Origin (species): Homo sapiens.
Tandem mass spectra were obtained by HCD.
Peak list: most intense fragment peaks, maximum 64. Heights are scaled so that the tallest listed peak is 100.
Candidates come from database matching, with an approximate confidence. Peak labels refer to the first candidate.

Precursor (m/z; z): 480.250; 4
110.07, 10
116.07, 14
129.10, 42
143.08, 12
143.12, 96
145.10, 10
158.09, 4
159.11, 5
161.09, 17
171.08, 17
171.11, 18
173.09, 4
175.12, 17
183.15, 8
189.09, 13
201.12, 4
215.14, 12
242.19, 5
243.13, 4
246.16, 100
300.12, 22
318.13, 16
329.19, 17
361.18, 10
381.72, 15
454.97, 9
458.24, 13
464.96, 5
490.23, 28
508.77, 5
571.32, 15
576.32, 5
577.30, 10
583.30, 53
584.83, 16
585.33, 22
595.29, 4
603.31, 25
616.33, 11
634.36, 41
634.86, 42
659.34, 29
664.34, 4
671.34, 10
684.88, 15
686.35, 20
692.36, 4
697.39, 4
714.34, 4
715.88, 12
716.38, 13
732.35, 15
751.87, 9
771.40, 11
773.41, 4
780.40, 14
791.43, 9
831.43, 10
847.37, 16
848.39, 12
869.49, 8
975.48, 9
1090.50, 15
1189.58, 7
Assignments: [(175.12, "y1"), (246.16, "y2"), (361.18, "y3"), (490.23, "y4"), (603.31, "y5"), (732.35, "y6"), (847.37, "y7"), (975.48, "y8"), (1090.50, "y9"), (1189.58, "y10"), (595.29, "y10^2+"), (659.34, "y11^2+"), (715.88, "y12^2+"), (780.40, "y13^2+"), (583.30, "y15^3+"), (616.33, "y16^3+"), (171.11, "b2"), (158.09, "y1-NH3"), (714.34, "y6-H2O"), (771.40, "y13-H2O^2+"), (143.12, "a2"), (161.09, "ST-CO internal"), (171.08, "ST-H2O internal"), (189.09, "ST internal"), (215.14, "EI-CO internal"), (242.19, "IK internal"), (243.13, "EI internal"), (300.12, "STE-H2O internal"), (318.13, "STE internal"), (716.38, "y12^2+ 13C")]
Assignment: AVSTEIKVDKN[+0.9840]EIEDAR
P(correct): 99%
Modified residues: deamidation on N11; Intensity explained: 59%; Bond coverage: 15 of 16; From protein: NAD-capped RNA hydrolase NUDT12 (NUDT12, Q9BQG2); Location: 404-420; Organism: Homo sapiens